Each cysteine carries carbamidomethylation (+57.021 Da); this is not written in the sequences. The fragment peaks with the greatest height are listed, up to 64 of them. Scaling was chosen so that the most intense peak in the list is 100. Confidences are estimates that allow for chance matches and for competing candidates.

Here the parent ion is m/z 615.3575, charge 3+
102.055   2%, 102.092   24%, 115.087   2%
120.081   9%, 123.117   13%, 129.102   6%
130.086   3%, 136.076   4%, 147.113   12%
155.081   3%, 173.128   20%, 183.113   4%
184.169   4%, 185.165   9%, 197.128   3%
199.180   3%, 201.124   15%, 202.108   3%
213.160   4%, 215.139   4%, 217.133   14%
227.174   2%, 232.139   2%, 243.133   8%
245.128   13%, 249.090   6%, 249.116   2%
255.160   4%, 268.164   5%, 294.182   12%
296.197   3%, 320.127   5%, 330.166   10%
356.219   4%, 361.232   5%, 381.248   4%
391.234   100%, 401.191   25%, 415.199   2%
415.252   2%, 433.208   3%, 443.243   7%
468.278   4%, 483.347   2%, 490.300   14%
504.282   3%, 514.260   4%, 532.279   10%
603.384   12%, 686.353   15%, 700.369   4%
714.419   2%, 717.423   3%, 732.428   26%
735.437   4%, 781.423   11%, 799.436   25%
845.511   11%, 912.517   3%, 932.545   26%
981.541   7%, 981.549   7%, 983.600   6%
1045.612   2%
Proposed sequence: VLTM[Oxidation]APGLISLEIVPFK
Probability correct: 99%
Precursor error: -1.2 ppm; Share of listed intensity explained: 78%; Source protein: 3'-phosphoadenosine 5'-phosphosulfate synthase 1 (papss1, B3DJF3); Residues: 545-561; Organism: Danio rerio; Observed mass: 1843.051 Da; Order not fixed by the main ion series: V1-L2, T3-A5, P6-G7
Identified fragments: 102.055 = immonium E, 120.081 = immonium F, 129.102 = y(1)-H2O, 130.086 = y(1)-NH3, 147.113 = y(1), 155.081 = internal PG, 173.128 = internal IS-CO, 183.113 = internal IS-H2O, 185.165 = a(2), 197.128 = internal VP, 199.180 = internal LI-CO, 201.124 = internal IS, 213.160 = b(2), 215.139 = internal LT, 217.133 = internal PF-CO, 227.174 = internal LI, 243.133 = internal LE, 245.128 = internal PF, 249.090 = internal TM[Oxidation], 268.164 = internal PGL, 294.182 = y(2), 296.197 = b(3)-H2O, 320.127 = internal TM[Oxidation]A, 330.166 = internal SLE, 356.219 = internal LEI, 381.248 = internal PGLI, 391.234 = y(3), 433.208 = internal LTM[Oxidation]A, 468.278 = b(5)-CH4SO, 490.300 = y(4), 504.282 = a(5), 532.279 = b(5), 603.384 = y(5), 686.353 = b(7), 714.419 = y(6)-H2O, 732.428 = y(6), 735.437 = b(8)-CH4SO, 781.423 = b(8)-H2O, 799.436 = b(8), 845.511 = y(7), 912.517 = b(9), 932.545 = y(8), 981.541 = b(10)-H2O

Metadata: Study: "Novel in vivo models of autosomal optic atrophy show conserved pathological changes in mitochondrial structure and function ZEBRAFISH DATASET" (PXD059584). Sampled organism(s): Danio rerio. Sample details: material: larval heads. Enzymatic digestion was performed using trypsin. What were the spectra measured on? Q Exactive. The software merged each recognised isotope cluster into one peak at charge 1.